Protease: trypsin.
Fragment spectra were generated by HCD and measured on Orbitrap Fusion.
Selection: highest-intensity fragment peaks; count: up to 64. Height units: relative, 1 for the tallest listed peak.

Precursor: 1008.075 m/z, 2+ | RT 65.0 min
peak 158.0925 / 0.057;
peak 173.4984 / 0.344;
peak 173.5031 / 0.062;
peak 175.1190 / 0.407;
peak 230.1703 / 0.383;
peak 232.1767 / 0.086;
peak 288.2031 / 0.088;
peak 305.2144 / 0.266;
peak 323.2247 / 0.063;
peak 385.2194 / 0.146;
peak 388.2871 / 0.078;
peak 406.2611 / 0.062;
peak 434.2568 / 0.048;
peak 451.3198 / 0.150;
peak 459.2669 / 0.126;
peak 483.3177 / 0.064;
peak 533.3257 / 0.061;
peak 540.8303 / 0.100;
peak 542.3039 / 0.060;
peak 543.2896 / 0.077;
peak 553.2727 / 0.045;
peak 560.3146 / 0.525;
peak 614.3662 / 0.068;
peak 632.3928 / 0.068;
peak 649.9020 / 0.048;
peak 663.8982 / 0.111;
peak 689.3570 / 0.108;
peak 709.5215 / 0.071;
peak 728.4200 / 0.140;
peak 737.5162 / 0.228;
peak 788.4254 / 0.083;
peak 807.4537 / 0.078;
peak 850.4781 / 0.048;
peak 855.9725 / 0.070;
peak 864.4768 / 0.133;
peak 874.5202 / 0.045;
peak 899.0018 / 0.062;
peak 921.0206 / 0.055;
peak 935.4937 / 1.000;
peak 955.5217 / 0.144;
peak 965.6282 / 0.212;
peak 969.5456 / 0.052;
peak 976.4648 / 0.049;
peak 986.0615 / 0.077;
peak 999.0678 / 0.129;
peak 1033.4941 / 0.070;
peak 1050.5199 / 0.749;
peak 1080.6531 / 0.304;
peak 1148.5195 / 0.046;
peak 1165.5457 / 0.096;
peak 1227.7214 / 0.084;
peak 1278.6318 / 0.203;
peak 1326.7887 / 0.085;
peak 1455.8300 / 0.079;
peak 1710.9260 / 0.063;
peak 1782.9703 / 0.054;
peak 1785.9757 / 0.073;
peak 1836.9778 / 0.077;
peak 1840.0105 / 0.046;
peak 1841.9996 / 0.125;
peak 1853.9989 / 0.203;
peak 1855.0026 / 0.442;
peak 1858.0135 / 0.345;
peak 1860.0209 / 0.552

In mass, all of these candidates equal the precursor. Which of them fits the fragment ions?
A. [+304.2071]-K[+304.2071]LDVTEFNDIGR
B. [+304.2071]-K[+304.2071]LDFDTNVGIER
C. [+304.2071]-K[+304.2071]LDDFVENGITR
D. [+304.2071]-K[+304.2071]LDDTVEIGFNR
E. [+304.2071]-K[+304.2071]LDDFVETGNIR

E, [+304.2071]-K[+304.2071]LDDFVETGNIR. A count of matched b and y ions gives 7 for A, 9 for B, 17 for C, 9 for D and 21 for E.

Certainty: 0.99
Fragment annotation:
mz,ion
175.1190,y1
288.2031,y2
459.2669,y4
560.3146,y5
689.3570,y6
788.4254,y7
935.4937,y8
1050.5199,y9
1165.5457,y10
1278.6318,y11
737.5162,b1
965.6282,b3
1080.6531,b4
1227.7214,b5
1326.7887,b6
663.8982,b6++
1455.8300,b7
728.4200,b7++
807.4537,b9++
864.4768,b10++
921.0206,b11++
158.0925,y1-NH3
385.2194,y3-NH3
542.3039,y5-H2O
543.2896,y5-NH3
1033.4941,y9-NH3
1148.5195,y10-NH3
1710.9260,b10-NH3
709.5215,a1
999.0678,prec-H2O++
305.2144,tag ion